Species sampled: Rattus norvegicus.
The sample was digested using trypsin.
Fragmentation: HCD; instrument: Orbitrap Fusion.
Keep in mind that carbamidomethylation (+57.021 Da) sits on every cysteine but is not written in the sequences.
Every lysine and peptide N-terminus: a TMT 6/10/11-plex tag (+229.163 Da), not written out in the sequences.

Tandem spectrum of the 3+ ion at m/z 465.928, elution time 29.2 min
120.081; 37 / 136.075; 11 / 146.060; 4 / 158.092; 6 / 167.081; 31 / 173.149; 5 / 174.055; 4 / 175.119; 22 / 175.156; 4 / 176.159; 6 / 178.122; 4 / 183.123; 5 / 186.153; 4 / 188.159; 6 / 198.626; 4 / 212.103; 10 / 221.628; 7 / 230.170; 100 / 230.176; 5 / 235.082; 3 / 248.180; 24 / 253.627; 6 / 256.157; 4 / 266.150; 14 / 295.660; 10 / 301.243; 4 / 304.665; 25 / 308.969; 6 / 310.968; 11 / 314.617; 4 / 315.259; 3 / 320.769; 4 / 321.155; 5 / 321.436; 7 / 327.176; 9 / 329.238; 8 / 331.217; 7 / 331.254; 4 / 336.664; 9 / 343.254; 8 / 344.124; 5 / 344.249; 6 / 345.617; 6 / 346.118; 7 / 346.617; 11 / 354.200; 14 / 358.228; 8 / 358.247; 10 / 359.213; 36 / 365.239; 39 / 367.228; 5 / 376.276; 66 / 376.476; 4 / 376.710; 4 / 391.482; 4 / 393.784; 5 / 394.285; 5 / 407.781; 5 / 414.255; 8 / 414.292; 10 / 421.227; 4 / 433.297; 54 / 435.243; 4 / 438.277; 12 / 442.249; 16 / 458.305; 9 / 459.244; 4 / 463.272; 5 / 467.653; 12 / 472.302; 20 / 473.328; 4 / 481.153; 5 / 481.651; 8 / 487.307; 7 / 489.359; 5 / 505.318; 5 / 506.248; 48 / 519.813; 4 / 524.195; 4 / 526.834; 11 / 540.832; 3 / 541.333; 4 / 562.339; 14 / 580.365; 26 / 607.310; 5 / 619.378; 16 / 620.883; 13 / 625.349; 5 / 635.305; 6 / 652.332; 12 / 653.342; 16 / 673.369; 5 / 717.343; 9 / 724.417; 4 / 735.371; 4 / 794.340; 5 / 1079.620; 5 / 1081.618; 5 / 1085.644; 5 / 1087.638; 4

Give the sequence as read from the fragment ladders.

Precursor: m/z 465.928; charge: 3+; neutral mass: 1394.762 Da.

Series: y; read from: C-terminus; start: water plus a proton (19.018):
y1 376.276: +357.258 = K(+229.16)
y2 433.297: +57.021 = G
y3 580.365: +147.068 = F
From the last y ion to the whole peptide (MH+): 815.40 = an unread stretch

b ions: N-terminus first, starting mass one proton (1.007):
b1 359.213: +358.206 = E with the terminal +229.16
b2 506.248: +147.035 = M(+15.99)
b4 717.343: +211.095 = perhaps N + P (order unknown)

b 717.343 plus y 580.365 differs from the neutral mass plus two protons by 99.07 = V

What the steps support is EM[Oxidation][211.095 Da]VFGK; they leave the rest open.

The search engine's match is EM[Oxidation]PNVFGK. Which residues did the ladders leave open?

211.095 Da is PN, whose residues add up to 211.096.
The whole peptide comes to 1394.763 Da, against 1394.762 measured.

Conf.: 0.99
Peaks accounted for: {"Imm-F": 120.081, "intact tag": 230.170, "a1": 331.217, "b1": 359.213, "y1": 376.276, "y2": 433.297, "b2-CH4SO": 442.249, "b2": 506.248, "y3": 580.365, "b4-CH4SO": 653.342, "b4": 717.343}